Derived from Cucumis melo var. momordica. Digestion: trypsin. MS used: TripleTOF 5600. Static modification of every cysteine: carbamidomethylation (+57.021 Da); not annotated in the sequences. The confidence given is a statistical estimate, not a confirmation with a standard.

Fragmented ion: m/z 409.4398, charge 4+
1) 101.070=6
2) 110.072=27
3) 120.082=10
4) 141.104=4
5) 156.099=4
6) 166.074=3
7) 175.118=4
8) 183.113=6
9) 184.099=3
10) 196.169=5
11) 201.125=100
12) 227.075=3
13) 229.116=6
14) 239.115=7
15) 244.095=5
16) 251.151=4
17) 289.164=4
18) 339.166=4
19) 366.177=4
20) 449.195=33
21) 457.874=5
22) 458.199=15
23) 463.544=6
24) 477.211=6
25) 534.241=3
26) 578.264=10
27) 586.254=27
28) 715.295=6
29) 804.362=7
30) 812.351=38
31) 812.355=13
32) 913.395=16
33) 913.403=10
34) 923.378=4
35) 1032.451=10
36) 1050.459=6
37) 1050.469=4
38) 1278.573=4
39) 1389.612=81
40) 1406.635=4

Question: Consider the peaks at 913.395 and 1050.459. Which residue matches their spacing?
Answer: Gap 137.064: histidine (H), residue mass 137.059.

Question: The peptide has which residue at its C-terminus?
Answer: Arginine, R.

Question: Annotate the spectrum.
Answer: y1 +R 175.118; y2 +N 289.164; y3 +C 449.195; y4 +H 586.254; y5 +E 715.295; y6 +P 812.351; y7 +T 913.395; y8 +H 1050.459; y10 +DI 1278.573; y11 +Q 1406.635; b2 +DL 229.116; y11-NH3 1389.612; b3-H2O 339.166; a2 201.125; int HT 239.115; int QD 244.095; int IH 251.151; int DIH 366.177; imm Q 101.070; imm H 110.072

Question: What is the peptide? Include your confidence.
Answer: DLQDIHTPEHCNR (confidence 0.99)

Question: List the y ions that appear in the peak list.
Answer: y1, y2, y3, y4, y5, y6, y7, y8, y10 and y11.

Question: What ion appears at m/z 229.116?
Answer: Peak at m/z 229.116, assigned b2: the first 2 residues (DL), charge 1+.

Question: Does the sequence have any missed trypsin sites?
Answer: Count: 0.